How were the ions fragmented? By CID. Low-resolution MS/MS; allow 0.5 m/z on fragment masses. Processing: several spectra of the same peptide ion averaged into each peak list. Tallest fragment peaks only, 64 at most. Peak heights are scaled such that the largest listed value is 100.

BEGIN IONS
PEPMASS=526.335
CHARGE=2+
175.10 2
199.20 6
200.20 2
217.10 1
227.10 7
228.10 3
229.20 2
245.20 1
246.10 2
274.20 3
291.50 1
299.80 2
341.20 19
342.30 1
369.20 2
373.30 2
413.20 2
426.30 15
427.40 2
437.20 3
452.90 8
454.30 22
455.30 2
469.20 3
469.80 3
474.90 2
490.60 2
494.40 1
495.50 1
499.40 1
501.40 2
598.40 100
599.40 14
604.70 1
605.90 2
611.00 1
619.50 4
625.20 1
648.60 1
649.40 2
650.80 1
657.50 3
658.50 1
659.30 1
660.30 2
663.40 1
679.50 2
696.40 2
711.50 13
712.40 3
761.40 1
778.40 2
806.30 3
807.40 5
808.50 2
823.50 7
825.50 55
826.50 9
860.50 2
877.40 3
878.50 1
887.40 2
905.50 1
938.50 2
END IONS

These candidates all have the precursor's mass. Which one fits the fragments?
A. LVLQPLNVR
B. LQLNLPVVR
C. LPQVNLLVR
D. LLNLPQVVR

D

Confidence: near certain
Assignments: 175.10: y1, 199.20: a2, 227.10: b2, 274.20: y2, 341.20: b3, 373.30: y3, 426.30: a4, 437.20: b4-NH3, 454.30: b4, 455.30: b4 iso1, 469.80: y8 2+, 598.40: y5, 599.40: y5 iso1, 711.50: y6, 712.40: y6 iso1, 778.40: b7, 825.50: y7, 826.50: y7 iso1